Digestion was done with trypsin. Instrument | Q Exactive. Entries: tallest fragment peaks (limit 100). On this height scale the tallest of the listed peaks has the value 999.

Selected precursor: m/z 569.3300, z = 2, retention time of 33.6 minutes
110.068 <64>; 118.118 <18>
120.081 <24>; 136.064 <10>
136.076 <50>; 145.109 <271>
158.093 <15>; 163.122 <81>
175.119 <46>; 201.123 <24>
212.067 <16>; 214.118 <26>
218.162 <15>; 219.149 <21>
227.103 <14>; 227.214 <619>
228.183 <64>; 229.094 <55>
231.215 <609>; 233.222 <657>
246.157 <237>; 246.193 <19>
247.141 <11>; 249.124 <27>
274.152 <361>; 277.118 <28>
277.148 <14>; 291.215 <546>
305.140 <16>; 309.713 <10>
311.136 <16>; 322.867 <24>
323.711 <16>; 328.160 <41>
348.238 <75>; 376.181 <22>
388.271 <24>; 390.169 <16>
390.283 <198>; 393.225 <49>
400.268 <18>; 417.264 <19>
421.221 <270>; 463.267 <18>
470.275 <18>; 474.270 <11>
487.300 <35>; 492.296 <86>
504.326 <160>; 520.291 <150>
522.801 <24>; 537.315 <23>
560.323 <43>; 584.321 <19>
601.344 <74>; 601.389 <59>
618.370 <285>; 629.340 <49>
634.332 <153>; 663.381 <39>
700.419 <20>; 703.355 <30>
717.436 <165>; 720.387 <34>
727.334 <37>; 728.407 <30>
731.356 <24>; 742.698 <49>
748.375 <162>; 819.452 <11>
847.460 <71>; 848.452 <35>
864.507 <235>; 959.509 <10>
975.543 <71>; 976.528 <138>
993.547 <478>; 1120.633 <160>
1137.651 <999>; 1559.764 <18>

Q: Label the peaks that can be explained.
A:
mz,ion
291.22,y1
390.28,y2
504.33,y3
618.37,y4
717.44,y5
864.51,y6
274.15,b1
421.22,b2
520.29,b3
634.33,b4
748.38,b5
487.30,y3-NH3
601.34,y4-NH3
700.42,y5-NH3
246.16,a1
393.23,a2
492.30,a3
560.32,parent-H2O^2
1137.65,parent
328.16,VNN internal
120.08,imm. F
145.11,whole tag

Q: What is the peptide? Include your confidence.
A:
1. [iTRAQ4plex]-EFVNNVK[iTRAQ4plex]: 0.99